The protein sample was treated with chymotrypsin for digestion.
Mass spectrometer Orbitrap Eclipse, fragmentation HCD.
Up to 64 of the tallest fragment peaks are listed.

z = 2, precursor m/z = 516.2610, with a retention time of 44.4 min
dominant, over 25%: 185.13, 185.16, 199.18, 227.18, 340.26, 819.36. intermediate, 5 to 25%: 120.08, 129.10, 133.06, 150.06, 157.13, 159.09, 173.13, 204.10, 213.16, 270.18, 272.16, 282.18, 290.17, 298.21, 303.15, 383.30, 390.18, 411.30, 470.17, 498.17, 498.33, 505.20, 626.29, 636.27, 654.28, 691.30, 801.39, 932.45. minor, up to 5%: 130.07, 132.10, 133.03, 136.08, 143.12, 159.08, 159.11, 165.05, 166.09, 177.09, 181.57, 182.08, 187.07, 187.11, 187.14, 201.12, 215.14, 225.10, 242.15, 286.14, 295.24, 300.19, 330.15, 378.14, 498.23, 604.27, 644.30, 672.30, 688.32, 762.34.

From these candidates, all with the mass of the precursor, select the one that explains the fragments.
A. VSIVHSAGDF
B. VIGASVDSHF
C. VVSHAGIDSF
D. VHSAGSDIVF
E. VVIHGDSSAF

B; VIGASVDSHF. The matched b and y ions number 4 for A, 11 for B, 2 for C, 3 for D and 2 for E.

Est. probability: 99%
Fragment matches:
819.36,y8
185.16,a2
691.30,y6
303.15,y2
213.16,b2
390.18,y3
120.08,immonium F
270.18,b3
505.20,y4
932.45,y9
604.27,y5
242.15,int(IGA)
166.09,y1
762.34,y7